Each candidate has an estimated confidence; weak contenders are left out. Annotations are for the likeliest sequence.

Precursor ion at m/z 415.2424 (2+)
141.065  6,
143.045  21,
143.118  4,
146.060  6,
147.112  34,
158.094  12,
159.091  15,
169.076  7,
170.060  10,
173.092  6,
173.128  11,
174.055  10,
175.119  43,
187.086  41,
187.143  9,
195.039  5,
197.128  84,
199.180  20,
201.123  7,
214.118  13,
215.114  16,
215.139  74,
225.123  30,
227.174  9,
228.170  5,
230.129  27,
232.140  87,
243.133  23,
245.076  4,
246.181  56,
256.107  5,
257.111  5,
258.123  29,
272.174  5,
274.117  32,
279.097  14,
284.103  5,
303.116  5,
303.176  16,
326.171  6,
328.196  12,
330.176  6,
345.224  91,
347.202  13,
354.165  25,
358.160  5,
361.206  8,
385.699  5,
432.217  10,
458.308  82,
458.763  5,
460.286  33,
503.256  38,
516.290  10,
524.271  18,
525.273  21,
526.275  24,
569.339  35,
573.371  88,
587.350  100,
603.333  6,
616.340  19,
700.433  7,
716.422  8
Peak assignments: y5 = 587.35 | y3 = 345.22 | y2 = 232.14 | y4 = 458.31 | a2 = 215.14 | y1 = 175.12 | y5-H2O = 569.34 | b2-H2O = 225.12 | b3-H2O = 354.17 | b2 = 243.13 | internal-LL-CO = 199.18 | y2-NH3 = 215.11 | y3-NH3 = 328.20 | y1-NH3 = 158.09 | internal-LL = 227.17 | y6 = 700.43
Putative IDs:
- ELELLGR, probability 99%
Formula: C36H64N10O12; Theoretical neutral mass: 828.4705 Da; Error: -0.3 ppm; Bonds covered: 6 of 6; Observed mass: 828.470 Da; Stretches of unproven order: none

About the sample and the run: Source organism: Rattus norvegicus. Digestion of the proteins employed trypsin. Instrument = Q Exactive; fragmentation = HCD.